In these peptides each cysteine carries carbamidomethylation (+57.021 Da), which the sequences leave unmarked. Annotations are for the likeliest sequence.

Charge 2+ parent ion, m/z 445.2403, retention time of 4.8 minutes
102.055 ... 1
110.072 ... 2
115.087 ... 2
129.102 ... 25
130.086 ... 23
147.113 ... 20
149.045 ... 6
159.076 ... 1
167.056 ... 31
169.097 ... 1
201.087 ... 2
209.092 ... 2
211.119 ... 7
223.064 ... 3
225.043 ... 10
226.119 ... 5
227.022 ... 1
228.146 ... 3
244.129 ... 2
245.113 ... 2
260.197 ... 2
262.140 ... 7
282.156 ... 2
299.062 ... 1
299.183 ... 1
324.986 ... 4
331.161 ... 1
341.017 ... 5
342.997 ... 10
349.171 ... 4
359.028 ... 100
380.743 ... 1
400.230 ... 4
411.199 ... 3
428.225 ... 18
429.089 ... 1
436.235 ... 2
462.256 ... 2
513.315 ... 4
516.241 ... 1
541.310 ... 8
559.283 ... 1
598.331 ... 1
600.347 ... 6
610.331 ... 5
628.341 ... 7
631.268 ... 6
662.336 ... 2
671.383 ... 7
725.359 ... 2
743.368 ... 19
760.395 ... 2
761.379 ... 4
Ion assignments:
102.055  imm E
129.102  y1-H2O
130.086  y1-NH3
147.113  y1
211.119  b2-NH3
228.146  b2
244.129  y2-H2O
245.113  y2-NH3
262.140  y2
282.156  b3-NH3
299.183  b3
331.161  y3-H2O
349.171  y3
400.230  a4
411.199  b4-NH3
428.225  b4
436.235  precursor-H2O++
462.256  y4
513.315  a5
541.310  b5
600.347  a6
610.331  b6-H2O
628.341  b6
662.336  y6
725.359  b7-H2O
743.368  b7
Peptide: ARAELSDK
Conf.: 99%
Precursor mass error: -0.5 ppm; Explained intensity: 46%; Bond coverage: 6 of 7; From protein: Myosin-11 (Myh11, O08638); Residues: 1274-1281; Organism: Mus musculus; Stretches of unproven order: A1-R2

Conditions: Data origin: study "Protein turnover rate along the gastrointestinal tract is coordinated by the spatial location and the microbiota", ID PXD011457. Sample: Mus musculus. Sample conditions: treatment: germ-free. Protease for the digest: trypsin. The technique used to fragment the peptides was HCD.